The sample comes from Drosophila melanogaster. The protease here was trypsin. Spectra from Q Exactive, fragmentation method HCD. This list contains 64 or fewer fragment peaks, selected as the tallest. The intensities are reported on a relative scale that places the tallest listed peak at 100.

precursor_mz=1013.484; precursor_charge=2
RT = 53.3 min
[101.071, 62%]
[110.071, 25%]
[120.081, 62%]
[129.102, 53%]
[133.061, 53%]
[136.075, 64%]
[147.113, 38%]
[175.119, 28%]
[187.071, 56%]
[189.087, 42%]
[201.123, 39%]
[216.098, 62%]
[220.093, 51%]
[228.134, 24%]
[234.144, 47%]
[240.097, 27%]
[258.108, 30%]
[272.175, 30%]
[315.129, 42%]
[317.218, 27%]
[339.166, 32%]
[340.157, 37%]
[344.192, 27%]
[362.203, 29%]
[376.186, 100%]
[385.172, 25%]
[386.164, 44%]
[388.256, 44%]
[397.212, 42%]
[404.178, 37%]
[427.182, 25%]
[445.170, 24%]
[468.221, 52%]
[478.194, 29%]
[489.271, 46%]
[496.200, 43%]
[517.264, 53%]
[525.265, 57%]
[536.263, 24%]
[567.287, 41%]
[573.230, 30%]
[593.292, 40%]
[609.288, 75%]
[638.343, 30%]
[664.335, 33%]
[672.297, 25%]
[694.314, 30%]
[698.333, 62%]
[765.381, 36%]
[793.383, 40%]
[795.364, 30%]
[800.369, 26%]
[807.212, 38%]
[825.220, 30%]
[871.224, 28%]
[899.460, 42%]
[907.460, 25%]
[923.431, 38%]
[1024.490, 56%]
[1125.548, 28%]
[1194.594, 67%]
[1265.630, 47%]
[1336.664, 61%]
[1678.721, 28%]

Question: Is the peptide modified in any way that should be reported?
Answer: Modifications to report: none.

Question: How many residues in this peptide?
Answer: Residue count: 22.

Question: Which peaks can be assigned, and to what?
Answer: 147.113 -> y1 +K; 234.144 -> y2 +S; 536.263 -> y6; 593.292 -> y7 +G; 664.335 -> y8 +A; 765.381 -> y9 +T; 923.431 -> y11 +GT; 1024.490 -> y12 +T; 1194.594 -> y14 +GL; 1265.630 -> y15 +A; 1336.664 -> y16 +A; 129.102 -> y1-H2O; 445.170 -> b4-H2O; 573.230 -> b5-H2O; 672.297 -> b6-H2O; 216.098 -> int. AGS; 315.129 -> int. GEQ; 101.071 -> imm(Q); 120.081 -> imm(F)

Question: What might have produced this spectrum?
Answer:
1. EFGEQVAAGLTGTTAGSGASSK (90%)

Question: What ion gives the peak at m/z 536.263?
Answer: The ion y6 gives the peak at m/z 536.263; it corresponds to the last 6 residues (SGASSK), charge 1+.

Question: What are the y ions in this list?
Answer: y1, y2, y6, y7, y8, y9, y11, y12, y14, y15 and y16.

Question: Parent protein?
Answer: Breast carcinoma-amplified sequence 3 homolog (rudhira, Q8SY41), residues 346 to 367.

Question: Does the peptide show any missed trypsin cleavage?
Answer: No missed cleavages.